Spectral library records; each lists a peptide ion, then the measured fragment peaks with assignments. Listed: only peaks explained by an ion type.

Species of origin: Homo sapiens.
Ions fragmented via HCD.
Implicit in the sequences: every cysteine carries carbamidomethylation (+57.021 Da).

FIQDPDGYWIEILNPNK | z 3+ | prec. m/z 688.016
{1364.620, 9} = b_11, {1122.489, 33} = b_9, {940.546, 33} = y_8, {936.409, 51} = b_8,
{827.461, 86} = y_7, {773.341, 14} = b_7, {698.419, 40} = y_6, {585.335, 37} = y_5,
{472.251, 51} = y_4, {358.208, 68} = y_3, {341.182, 14} = y_3-17, {261.158, 19} = b_2,
{243.133, 17} = int(IE), {233.165, 37} = a_2, {215.139, 21} = int(IE-28), {212.103, 11} = int(NP),
{159.092, 100} = imm W, {136.076, 35} = imm Y, {129.102, 24} = y_1-18, {120.081, 56} = imm F,
{102.055, 15} = imm E, {101.071, 10} = imm Q
Conf.: confident

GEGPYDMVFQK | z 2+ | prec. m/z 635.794
{1084.512, 54} = y_9, {1027.488, 25} = y_8, {930.437, 81} = y_7, {767.375, 100} = y_6,
{652.349, 52} = y_5, {626.785, 25} = precursor-18^2+, {543.259, 16} = y_9^2+ iso1, {542.760, 16} = y_9^2+,
{521.310, 30} = y_4, {514.250, 81} = y_8^2+, {433.170, 17} = int(GPYD), {422.240, 89} = y_3,
{376.150, 29} = int(PYD), {276.133, 20} = int(FQ), {275.171, 34} = y_2, {258.145, 35} = y_2-17,
{257.160, 28} = y_2-18, {244.092, 17} = b_3, {187.071, 46} = b_2, {159.077, 50} = a_2,
{155.082, 49} = int(GP), {147.113, 53} = y_1, {136.076, 41} = imm Y, {130.086, 30} = y_1-17,
{129.102, 47} = y_1-18, {127.087, 44} = int(GP-28), {120.081, 42} = imm F
Conf.: confident

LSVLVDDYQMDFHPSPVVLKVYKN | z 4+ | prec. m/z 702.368
{1243.741, 25} = y_11, {1148.057, 28} = y_19^2+, {951.500, 17} = y_16^2+, {942.992, 18} = y_16-17^2+,
{887.474, 40} = y_15^2+, {863.544, 14} = y_7, {821.951, 12} = y_14^2+, {764.464, 26} = y_6,
{742.399, 12} = b_7, {651.381, 22} = y_5, {413.275, 16} = b_4, {300.193, 29} = b_3,
{282.181, 39} = b_3-18, {213.160, 34} = int(VL), {201.123, 27} = b_2, {187.108, 14} = int(SV),
{185.165, 41} = int(VL-28), {173.128, 21} = a_2, {136.076, 100} = imm Y, {120.081, 52} = imm F,
{110.072, 20} = imm H, {104.053, 18} = imm M, {101.071, 18} = imm Q
Conf.: confident

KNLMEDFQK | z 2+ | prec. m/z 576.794
{1024.487, 29} = y_8, {1007.455, 6} = y_8-17, {910.442, 23} = y_7, {797.355, 30} = y_6,
{731.341, 18} = b_6, {714.318, 12} = b_6-17, {666.316, 13} = y_5, {537.272, 16} = y_4,
{422.242, 41} = y_3, {376.119, 17} = int(MED), {339.205, 10} = b_3-17, {338.221, 10} = b_3-18,
{276.136, 11} = int(FQ), {275.173, 13} = y_2, {261.092, 4} = int(ME), {258.147, 20} = y_2-17,
{257.162, 5} = y_2-18, {243.148, 5} = b_2, {226.120, 26} = b_2-17, {147.114, 22} = y_1,
{130.087, 25} = y_1-17, {129.103, 100} = y_1-18, {120.082, 35} = imm F
Conf.: confident